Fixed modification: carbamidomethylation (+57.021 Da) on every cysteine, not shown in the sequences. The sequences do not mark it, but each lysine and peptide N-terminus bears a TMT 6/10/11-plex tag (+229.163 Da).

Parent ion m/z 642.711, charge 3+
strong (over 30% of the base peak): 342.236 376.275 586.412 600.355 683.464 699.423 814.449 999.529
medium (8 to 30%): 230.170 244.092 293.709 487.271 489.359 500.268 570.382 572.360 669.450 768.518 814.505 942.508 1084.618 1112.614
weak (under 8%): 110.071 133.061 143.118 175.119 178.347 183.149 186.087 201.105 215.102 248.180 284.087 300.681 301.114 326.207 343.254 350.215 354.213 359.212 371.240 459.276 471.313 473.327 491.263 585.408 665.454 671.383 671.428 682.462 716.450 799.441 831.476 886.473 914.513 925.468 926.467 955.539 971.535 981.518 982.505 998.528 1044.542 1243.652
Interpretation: EQLVDQGIMPPLK (0.99)
Elemental formula: C81[13C]8H150N18[15N]2O24S; Theoretical neutral mass: 1925.1062 Da; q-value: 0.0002; Neutral mass: 1925.111 Da; Order taken from the database: none
Peak labels: 186.087 internal QG, 215.102 internal VD, 230.170 whole tag, 244.092 internal DQ, 293.709 y3^2, 301.114 internal DQG, 342.236 y4^2, 359.212 b1, 376.275 y1, 459.276 a2, 487.271 b2, 489.359 y2, 572.360 a3, 586.412 y3, 600.355 b3, 665.454 y4-18, 671.428 a4, 683.464 y4, 699.423 b4, 814.449 b5, 814.505 y5, 914.513 a6, 942.508 b6, 971.535 a7, 981.518 b7-18, 982.505 b7-17, 999.529 b7, 1084.618 a8, 1112.614 b8, 1243.652 b9

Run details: Organisms in this study: Homo sapiens and Mus musculus. Recorded for this sample: material: patient-derived xenograft tumor; clinical group: ER-positive breast cancer; fraction: 05. Proteins were cut into peptides with trypsin. The measurements used LTQ Orbitrap as the mass spectrometer and HCD for fragmentation.